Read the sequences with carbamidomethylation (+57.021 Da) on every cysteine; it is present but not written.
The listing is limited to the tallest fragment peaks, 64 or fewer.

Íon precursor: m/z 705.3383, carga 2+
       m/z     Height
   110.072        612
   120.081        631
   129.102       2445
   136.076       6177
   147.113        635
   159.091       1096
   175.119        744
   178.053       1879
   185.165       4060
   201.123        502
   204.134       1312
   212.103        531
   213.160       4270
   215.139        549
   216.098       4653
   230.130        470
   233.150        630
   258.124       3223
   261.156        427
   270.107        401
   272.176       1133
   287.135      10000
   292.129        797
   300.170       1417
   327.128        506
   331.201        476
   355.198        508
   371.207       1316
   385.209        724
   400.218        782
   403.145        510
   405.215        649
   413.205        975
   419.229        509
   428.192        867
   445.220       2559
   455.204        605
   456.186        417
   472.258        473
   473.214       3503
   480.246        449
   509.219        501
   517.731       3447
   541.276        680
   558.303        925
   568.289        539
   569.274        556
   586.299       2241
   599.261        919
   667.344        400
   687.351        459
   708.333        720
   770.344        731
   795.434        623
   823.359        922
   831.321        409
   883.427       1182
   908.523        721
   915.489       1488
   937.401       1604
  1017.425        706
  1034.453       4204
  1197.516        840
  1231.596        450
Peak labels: 120.081 [imm F], 129.102 [y1-H2O], 136.076 [imm Y], 147.113 [y1], 185.165 [a2], 204.134 [y2], 213.160 [b2], 327.128 [PND internal], 480.246 [y4], 509.219 [y9-NH3^2], 517.731 [y9^2], 599.261 [y10^2], 708.333 [y6], 823.359 [y7], 937.401 [y8], 1017.425 [y9-NH3], 1034.453 [y9], 1197.516 [y10]
Candidate sequences:
  VLYPNDNNFEGK: very strong, 99%
Modifications: none; Molecular formula: C63H92N16O21; Error: -0.2 ppm; Explained intensity: 38%; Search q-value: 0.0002; Observed mass: 1408.662 Da; Order taken from the database: V1-L2, F9-E10

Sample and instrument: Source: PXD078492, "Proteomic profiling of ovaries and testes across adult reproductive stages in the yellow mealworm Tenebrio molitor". Organism(s): Tenebrio molitor. Gonad proteins digested to peptides; EASY-nLC 1200 with C18 trap and 15 cm analytical column, 120-min gradient, Q Exactive HF, data-dependent acquisition. Sample details: material: ovary; time: 1 days post-eclosion. Protease: trypsin. The fragmentation method was HCD, and the measurements were made on Q Exactive HF.